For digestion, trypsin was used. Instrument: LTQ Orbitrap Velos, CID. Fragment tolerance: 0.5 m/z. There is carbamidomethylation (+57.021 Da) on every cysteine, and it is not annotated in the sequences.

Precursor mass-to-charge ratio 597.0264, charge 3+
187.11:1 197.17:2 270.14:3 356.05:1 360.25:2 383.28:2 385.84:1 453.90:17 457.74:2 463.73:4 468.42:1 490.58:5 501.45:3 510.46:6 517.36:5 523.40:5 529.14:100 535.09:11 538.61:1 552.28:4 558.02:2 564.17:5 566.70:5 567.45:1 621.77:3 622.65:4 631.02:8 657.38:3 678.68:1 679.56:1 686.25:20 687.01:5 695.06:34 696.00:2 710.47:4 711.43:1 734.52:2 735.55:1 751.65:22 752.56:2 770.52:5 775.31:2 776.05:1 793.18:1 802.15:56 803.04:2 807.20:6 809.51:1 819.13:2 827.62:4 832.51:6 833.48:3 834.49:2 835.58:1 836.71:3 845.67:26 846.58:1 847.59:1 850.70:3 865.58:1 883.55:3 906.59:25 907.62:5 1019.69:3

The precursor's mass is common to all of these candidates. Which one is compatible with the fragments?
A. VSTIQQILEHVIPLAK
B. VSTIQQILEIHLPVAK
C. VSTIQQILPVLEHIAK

(C)
Totals of matched b and y ions: 15 for A, 15 for B and 19 for C.

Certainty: 99%
Labelled peaks:
y6: 710.47
y8: 906.59
y8^2+: 453.90
y9: 1019.69
y9^2+: 510.46
y11^2+: 631.02
y12^2+: 695.06
y13^2+: 751.65
y14^2+: 802.15
y14^3+: 535.09
y15^2+: 845.67
b5: 529.14
b6: 657.38
b7: 770.52
b8: 883.55
y12-18^2+: 686.25
b3-18: 270.14
y6 M+1: 711.43
y8 M+1: 907.62